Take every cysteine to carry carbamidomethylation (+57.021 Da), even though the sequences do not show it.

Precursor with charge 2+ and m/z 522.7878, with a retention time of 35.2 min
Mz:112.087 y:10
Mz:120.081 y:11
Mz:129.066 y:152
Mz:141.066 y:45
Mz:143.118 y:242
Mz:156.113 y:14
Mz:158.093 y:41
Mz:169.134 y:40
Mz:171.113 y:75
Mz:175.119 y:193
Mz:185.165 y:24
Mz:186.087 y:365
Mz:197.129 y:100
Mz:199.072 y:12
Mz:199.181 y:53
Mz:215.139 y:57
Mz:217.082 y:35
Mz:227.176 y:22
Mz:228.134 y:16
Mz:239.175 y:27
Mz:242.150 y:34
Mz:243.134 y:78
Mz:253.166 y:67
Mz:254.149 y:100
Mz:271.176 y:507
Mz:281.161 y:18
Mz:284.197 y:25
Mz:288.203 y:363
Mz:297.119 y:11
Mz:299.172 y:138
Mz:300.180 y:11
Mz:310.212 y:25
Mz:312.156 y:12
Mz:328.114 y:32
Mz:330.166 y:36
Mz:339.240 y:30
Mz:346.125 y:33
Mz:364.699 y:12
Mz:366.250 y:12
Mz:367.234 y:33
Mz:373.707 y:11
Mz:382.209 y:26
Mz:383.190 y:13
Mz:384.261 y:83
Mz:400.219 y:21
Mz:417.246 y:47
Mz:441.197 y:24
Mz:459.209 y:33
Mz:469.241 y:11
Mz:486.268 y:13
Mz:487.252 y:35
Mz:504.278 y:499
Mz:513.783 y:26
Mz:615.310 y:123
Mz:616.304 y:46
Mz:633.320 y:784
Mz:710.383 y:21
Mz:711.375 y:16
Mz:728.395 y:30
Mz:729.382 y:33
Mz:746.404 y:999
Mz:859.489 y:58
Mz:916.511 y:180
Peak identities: y1 (175.12) | y2 (288.20) | y3 (417.25) | y4 (504.28) | y5 (633.32) | y6 (746.40) | y6(2+) (373.71) | y7 (859.49) | y8 (916.51) | b2 (129.07) | b3 (186.09) | b4 (299.17) | y2-17 (271.18) | y3-17 (400.22) | y4-18 (486.27) | y4-17 (487.25) | y5-18 (615.31) | y6-18 (728.40) | y6-17 (729.38) | y6-18(2+) (364.70) | b4-18 (281.16) | a3 (158.09) | p-18(2+) (513.78) | int. GL-28 (143.12) | int. GL (171.11) | int. ES-18 (199.07) | int. LL-28 (199.18) | int. LE-28 (215.14) | int. ES (217.08) | int. LL (227.18) | int. AGL (242.15) | int. LE (243.13) | int. GLL (284.20) | int. LES-18 (312.16) | int. ESE-18 (328.11) | int. LES (330.17) | int. ESE (346.13) | int. LESE (459.21) | immonium R-17 (112.09)
Peptide matches: {"GAGLLESELR": "99%"}
Formula: C44H77N13O16
Theoretical neutral mass: 1043.5611 Da
Measured neutral mass: 1043.561 Da
Order taken from the database: G1-A2

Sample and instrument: Sample details: run type: standard. The technique used to fragment the peptides was HCD. Sample: chemically synthesised peptides.